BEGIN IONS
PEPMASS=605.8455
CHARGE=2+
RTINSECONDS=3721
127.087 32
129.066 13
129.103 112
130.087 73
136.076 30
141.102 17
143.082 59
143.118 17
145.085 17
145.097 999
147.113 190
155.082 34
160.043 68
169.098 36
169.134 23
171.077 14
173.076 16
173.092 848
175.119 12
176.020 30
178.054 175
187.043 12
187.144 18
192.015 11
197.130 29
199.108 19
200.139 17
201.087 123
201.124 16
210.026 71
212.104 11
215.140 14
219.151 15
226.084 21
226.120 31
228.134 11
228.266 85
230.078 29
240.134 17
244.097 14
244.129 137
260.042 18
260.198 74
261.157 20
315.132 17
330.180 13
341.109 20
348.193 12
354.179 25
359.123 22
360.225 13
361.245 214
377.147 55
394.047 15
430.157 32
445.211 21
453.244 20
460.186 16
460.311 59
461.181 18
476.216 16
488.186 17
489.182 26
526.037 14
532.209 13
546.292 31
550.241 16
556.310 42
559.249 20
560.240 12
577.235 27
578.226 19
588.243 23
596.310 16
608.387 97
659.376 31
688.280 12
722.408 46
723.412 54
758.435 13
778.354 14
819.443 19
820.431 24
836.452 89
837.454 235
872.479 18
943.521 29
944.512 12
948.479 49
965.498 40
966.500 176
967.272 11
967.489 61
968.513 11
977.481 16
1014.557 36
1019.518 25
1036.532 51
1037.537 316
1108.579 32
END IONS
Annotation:
| m/z | ion |
|---|---|
| 147.11 | y1 |
| 261.16 | y2 |
| 360.23 | y3 |
| 546.29 | y5 |
| 659.38 | y6 |
| 758.44 | y7 |
| 872.48 | y8 |
| 943.52 | y9 |
| 1014.56 | y10 |
| 556.31 | y11²⁺ |
| 197.13 | b2 |
| 453.24 | b5 |
| 722.41 | b8 |
| 129.10 | y1-H2O |
| 130.09 | y1-NH3 |
| 244.13 | y2-NH3 |
| 169.13 | a2 |
Call: VPAANVLGEVNK
Conf.: 0.90
PTMs: none
Molecular formula: C53H91N15O17
Calculated mass: 1209.6717 Da
Error: +3.9 ppm
Cleavages seen: 11 of 11
Precursor neutral mass: 1209.676 Da
Stretches of unproven order: none
Likely co-fragmented peptide: TAAENDFVTLK/2 at m/z 604.81, with b2 173.09, y2 260.20, y3 361.25, y4 460.31, y7 836.45, y8 965.50, y9 1036.53

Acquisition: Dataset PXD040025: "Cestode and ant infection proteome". Organism(s): Temnothorax nylanderi. Enzyme: trypsin. Data were collected with HCD fragmentation on Q Exactive HF.